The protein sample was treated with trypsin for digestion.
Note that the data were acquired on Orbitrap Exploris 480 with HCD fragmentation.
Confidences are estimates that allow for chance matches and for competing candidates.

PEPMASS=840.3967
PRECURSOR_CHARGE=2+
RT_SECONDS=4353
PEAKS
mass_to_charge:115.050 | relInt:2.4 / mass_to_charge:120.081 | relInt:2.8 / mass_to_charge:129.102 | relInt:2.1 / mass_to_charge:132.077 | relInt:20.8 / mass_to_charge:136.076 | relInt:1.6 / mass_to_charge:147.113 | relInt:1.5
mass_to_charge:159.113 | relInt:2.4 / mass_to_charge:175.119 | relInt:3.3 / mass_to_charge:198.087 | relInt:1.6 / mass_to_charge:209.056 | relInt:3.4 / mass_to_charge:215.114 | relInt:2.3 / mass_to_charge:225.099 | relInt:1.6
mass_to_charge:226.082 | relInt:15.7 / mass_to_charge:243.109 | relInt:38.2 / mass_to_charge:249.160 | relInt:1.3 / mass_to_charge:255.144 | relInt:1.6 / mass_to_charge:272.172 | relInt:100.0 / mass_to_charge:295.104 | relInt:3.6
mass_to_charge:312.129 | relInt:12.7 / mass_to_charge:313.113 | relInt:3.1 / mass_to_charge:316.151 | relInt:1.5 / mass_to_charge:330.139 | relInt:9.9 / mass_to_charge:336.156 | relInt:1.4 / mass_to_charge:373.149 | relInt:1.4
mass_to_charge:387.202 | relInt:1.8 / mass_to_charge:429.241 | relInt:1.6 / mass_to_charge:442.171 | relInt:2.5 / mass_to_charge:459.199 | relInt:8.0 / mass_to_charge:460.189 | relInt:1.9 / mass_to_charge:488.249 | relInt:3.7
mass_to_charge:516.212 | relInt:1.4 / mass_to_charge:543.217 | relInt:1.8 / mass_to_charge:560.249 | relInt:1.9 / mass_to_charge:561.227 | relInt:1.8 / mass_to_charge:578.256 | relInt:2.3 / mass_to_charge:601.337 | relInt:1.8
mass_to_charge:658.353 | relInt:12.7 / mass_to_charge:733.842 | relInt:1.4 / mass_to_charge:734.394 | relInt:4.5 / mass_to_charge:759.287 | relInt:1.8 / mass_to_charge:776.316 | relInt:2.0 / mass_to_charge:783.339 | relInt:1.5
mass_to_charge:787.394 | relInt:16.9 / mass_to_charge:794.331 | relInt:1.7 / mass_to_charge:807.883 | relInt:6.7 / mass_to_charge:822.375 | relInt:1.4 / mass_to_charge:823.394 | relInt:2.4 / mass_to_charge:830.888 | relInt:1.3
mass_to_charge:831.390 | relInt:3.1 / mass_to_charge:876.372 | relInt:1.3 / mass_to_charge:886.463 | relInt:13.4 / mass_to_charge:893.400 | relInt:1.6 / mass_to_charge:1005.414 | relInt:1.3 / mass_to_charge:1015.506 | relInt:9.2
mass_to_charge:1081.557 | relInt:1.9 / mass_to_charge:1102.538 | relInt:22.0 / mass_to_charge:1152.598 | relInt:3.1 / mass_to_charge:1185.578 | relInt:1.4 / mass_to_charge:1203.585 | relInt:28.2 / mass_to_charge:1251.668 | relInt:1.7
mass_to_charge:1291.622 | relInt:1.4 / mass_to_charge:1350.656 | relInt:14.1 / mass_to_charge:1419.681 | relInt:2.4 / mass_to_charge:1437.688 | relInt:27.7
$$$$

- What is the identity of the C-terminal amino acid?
  That is arginine (R).

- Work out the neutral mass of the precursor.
  Taking the proton mass 1.00728 off the m/z and then multiplying by 2 gives 1678.779 Da.

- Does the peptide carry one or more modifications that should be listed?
  Negative.

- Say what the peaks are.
  * 175.119 = y1 +R
* 272.172 = y2 +P
* 387.202 = y3 +D
* 488.249 = y4 +T
* 658.353 = y6 +GL
* 787.394 = y7 +E
* 886.463 = y8 +V
* 1015.506 = y9 +E
* 1102.538 = y10 +S
* 1203.585 = y11 +T
* 1350.656 = y12 +F
* 1437.688 = y13 +S
* 243.109 = b2 +NQ
* 330.139 = b3 +S
* 578.256 = b5 +FT
* 794.331 = b7 +SE
* 893.400 = b8 +V
* 255.144 = y2-NH3
* 1185.578 = y11-H2O
* 1419.681 = y13-H2O
* 225.099 = b2-H2O
* 226.082 = b2-NH3
* 312.129 = b3-H2O
* 313.113 = b3-NH3
* 459.199 = b4-H2O
* 560.249 = b5-H2O
* 561.227 = b5-NH3
* 776.316 = b7-H2O
* 876.372 = b8-NH3
* 1005.414 = b9-NH3
* 215.114 = a2
* 831.390 = precursor-H2O 2+
* 316.151 = int. SEV
* 336.156 = int. SFT
* 120.081 = imm F

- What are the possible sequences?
  NQSFTSEVEGLTDPR
Match confidence: near certain

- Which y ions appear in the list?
  y1, y2, y3, y4, y6, y7, y8, y9, y10, y11, y12 and y13.